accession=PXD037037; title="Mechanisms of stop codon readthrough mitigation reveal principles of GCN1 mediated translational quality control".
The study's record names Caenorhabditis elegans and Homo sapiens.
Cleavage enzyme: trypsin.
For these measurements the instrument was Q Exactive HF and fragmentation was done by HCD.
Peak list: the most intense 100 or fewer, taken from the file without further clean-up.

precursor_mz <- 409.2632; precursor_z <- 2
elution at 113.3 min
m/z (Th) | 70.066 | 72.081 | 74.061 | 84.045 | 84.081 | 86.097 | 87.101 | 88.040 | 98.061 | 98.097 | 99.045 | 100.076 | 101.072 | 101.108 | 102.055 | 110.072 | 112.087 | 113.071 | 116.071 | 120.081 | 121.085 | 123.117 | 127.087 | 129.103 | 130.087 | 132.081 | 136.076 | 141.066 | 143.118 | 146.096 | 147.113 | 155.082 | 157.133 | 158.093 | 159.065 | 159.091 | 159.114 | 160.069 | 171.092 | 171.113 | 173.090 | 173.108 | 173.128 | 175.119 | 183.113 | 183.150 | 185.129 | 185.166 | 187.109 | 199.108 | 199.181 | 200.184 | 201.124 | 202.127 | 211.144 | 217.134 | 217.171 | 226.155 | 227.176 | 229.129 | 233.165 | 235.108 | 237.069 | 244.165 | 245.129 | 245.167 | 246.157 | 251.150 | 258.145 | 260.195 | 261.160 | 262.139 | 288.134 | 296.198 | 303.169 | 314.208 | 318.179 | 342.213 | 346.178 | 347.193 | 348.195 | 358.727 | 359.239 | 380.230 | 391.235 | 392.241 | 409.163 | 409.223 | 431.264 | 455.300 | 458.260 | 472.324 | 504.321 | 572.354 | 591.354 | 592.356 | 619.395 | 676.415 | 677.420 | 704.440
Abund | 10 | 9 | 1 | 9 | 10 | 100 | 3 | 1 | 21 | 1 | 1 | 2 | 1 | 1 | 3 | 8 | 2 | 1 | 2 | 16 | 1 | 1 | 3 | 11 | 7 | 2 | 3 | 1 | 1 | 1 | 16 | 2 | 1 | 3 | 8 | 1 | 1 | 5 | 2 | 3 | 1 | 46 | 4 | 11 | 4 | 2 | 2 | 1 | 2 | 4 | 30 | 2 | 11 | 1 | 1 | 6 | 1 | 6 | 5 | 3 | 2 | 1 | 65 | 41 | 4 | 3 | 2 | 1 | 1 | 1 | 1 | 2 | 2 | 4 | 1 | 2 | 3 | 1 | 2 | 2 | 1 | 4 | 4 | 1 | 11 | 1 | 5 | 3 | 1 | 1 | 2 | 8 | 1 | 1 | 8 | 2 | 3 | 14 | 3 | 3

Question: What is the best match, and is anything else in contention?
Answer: LLSIFPK
Assignment confidence: high

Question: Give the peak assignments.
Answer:
| m/z | ion |
|---|---|
| 70.066 | imm(P) |
| 84.081 | imm(K-NH3) |
| 86.097 | imm(L/I) |
| 87.101 | imm(L/I) iso1 |
| 101.108 | imm(K) |
| 120.081 | imm(F) |
| 121.085 | imm(F) iso1 |
| 129.103 | y1-H2O |
| 130.087 | y1-NH3 |
| 147.113 | y1 |
| 173.128 | internal LS-CO |
| 183.113 | internal LS-H2O |
| 199.181 | a2 |
| 200.184 | a2 iso1 |
| 201.124 | internal LS |
| 202.127 | internal LS iso1 |
| 217.134 | internal FP-CO |
| 226.155 | y2-H2O |
| 227.176 | b2 |
| 233.165 | internal IF-CO |
| 244.165 | y2 |
| 245.129 | internal FP |
| 245.167 | y2 iso1 |
| 261.160 | internal IF |
| 296.198 | b3-H2O |
| 314.208 | b3 |
| 348.195 | internal SIF |
| 391.235 | y3 |
| 392.241 | y3 iso1 |
| 504.321 | y4 |
| 591.354 | y5 |
| 592.356 | y5 iso1 |
| 704.440 | y6 |

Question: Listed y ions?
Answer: y1, y2, y3, y4, y5 and y6.